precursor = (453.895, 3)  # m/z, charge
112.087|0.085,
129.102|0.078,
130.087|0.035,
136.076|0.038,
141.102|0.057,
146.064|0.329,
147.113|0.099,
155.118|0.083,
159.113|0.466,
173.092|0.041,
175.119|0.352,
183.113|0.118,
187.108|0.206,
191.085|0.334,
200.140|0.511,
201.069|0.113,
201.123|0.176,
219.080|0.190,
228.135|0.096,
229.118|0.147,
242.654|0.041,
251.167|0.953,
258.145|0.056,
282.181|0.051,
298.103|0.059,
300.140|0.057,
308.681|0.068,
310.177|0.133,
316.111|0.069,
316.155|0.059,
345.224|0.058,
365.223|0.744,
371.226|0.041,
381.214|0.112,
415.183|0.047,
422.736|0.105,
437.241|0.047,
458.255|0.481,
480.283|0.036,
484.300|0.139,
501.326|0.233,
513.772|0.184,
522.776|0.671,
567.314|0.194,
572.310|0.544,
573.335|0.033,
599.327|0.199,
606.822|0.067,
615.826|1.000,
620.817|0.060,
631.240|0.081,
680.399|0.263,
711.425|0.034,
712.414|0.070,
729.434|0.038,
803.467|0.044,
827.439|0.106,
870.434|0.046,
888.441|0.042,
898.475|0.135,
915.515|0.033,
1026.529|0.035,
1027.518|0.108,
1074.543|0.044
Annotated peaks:
522.776 → y9++
458.255 → y8++
175.119 → y1
513.772 → y9-H2O++
898.475 → y8-NH3
1027.518 → y9-NH3
827.439 → y7-NH3
422.736 → y7++
112.087 → R-NH3 immonium
1026.529 → y9-H2O
Interpretation: EWEAKVQQGER
Confidence: 95%
Other candidates: none
Modified residues: none | Calculated mass: 1358.6579 Da | Share of listed intensity explained: 20% | Bonds covered: 4 of 10 | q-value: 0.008

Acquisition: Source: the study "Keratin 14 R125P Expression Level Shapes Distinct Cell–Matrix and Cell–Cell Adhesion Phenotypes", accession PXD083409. Sample organism: Homo sapiens. Experimental condition: material: integrin adhesion complexes from keratinocytes; time: 72 h culture; extract: DTBP-crosslinked integrin adhesion complex isolation, in-gel trypsin digestion. Proteolysis: trypsin. Note that the instrument was Q Exactive HF.